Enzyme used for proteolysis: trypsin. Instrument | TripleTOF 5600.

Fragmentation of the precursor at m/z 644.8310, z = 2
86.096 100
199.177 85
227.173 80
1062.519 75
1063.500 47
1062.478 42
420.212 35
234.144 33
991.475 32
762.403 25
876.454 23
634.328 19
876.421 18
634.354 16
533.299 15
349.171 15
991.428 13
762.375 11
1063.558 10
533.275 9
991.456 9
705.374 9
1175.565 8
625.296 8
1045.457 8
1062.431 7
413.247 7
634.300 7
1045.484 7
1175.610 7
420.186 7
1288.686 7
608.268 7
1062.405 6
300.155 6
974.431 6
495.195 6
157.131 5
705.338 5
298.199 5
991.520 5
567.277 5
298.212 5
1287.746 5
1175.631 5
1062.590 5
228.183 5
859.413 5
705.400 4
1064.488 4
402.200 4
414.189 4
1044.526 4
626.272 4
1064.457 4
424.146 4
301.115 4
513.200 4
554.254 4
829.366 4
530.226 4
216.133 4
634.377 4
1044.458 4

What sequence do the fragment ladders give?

With m/z 644.8310 and charge 2+, the precursor has a neutral mass of 1287.647 Da.

Starting from water plus a proton (19.018), the y series reads from the C-terminus:
y2 234.144: +215.126 = a gap (could be K + S, in either order)
y3 349.171: +115.027 = D
y4 420.212: +71.041 = A
y5 533.299: +113.087 = L/I
y6 634.328: +101.029 = T
y7 705.374: +71.046 = A
y8 762.403: +57.029 = G
y9 876.454: +114.051 = N
y10 991.475: +115.021 = D
y11 1062.519: +71.044 = A
y12 1175.610: +113.091 = L/I
Last y ion to whole peptide (MH+): 113.04 = L/I

b-ion ladder, read starting at the N-terminus, from a single proton (1.007):
b2 227.173: +226.166 = perhaps L/I + L/I
b3 298.212: +71.039 = A
b4 413.247: +115.035 = D

Partial sequence: LLADNGATLAD(215.126 Da). I and L are not distinguished.

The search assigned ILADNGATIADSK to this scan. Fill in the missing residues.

SK weighs 215.127, for the gap of 215.126.
Total: 1287.667 Da calculated, 1287.647 Da from the precursor.

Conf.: near certain
Fragment annotation: 86.096 [Imm-L/I]; 199.177 [a2]; 227.173 [b2]; 1062.519 [y11]; 420.212 [y4]; 234.144 [y2]; 991.475 [y10]; 762.403 [y8]; 876.454 [y9]; 634.328 [y6]; 533.299 [y5]; 349.171 [y3]; 705.374 [y7]; 413.247 [b4]; 1045.484 [y11-NH3]; 1175.610 [y12]; 1288.686 [precursor]; 300.155 [int(LAD)]; 974.431 [y10-NH3]; 567.277 [b6-NH3]; 298.212 [b3]; 859.413 [y9-NH3]; 402.200 [y4-H2O]; 1044.526 [y11-H2O]; 301.115 [int(ADN)]; 216.133 [y2-H2O]